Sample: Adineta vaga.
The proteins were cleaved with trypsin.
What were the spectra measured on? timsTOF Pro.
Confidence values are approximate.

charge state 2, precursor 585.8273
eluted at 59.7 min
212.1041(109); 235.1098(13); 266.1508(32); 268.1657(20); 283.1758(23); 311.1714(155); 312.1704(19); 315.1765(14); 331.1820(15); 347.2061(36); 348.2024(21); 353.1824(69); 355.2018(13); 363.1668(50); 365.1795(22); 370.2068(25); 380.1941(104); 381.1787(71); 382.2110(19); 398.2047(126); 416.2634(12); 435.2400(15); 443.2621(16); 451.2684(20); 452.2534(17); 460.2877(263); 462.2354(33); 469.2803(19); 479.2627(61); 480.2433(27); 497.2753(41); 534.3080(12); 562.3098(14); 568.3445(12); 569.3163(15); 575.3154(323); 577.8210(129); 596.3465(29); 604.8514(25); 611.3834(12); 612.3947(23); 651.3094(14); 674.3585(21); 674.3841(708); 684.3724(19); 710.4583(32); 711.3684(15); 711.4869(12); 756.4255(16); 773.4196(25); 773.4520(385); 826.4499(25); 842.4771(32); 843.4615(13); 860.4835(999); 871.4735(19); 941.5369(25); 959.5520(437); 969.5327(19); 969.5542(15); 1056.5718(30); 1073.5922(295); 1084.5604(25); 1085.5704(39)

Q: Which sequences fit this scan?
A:
  PNVSVVDLTAR 0.99

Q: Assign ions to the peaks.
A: 860.4835 [y8]; 674.3841 [y6]; 959.5520 [y9]; 773.4520 [y7]; 575.3154 [y5]; 1073.5922 [y10]; 460.2877 [y4]; 311.1714 [b3]; 398.2047 [b4]; 212.1041 [b2]; 380.1941 [b4-H2O]; 381.1787 [b4-NH3]; 479.2627 [b5-H2O]; 497.2753 [b5]; 347.2061 [y3]; 842.4771 [y8-H2O]; 1056.5718 [y10-NH3]; 596.3465 [b6]; 480.2433 [b5-NH3]; 941.5369 [y9-H2O]; 370.2068 [a4]; 283.1758 [a3]; 469.2803 [a5]; 756.4255 [y7-NH3]; 443.2621 [y4-NH3]; 711.3684 [b7]; 843.4615 [y8-NH3]; 568.3445 [a6]